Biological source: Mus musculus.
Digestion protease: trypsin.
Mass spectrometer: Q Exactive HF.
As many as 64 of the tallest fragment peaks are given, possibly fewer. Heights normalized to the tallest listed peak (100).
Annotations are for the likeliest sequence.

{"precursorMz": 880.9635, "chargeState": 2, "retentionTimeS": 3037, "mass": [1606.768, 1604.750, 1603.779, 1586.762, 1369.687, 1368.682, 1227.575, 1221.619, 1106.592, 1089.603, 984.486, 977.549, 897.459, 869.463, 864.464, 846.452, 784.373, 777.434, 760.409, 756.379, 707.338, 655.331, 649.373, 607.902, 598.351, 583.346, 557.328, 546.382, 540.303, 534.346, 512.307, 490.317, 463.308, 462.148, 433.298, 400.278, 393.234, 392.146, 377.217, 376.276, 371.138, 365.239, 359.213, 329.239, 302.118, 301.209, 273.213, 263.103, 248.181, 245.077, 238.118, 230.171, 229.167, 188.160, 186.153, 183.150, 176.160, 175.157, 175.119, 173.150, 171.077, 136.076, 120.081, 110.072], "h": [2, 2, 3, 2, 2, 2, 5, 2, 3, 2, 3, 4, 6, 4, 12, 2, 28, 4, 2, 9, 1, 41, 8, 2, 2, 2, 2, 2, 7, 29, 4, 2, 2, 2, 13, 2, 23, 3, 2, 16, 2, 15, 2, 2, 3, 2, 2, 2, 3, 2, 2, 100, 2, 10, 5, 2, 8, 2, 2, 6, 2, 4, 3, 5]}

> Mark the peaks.
376.276: y1+ +K(tmt), 433.298: y2+ +G, 534.346: y3+ +T, 649.373: y4+ +D, 777.434: y5+ +Q, 864.464: y6+ +S, 977.549: y7+ +I, 1106.592: y8+ +E, 1221.619: y9+ +D, 1368.682: y10+ +F, 393.234: b1+ +(tmt)-Y, 540.303: b2+ +F, 655.331: b3+ +D, 784.373: b4+ +E, 897.459: b5+ +I, 984.486: b6+ +S, 1227.575: b8+ +QD, 760.409: y5-NH3+, 846.452: y6-H2O+, 365.239: a1+, 512.307: a2+, 756.379: a4+, 869.463: a5+, 245.077: internal-DE, 263.103: internal-FD, 392.146: internal-FDE, 120.081: imm F, 136.076: imm Y, 230.171: whole tag, 1369.687: y10+ 13C

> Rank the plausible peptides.
1) (tmt)-YFDEISQDTGK(tmt), probability 99%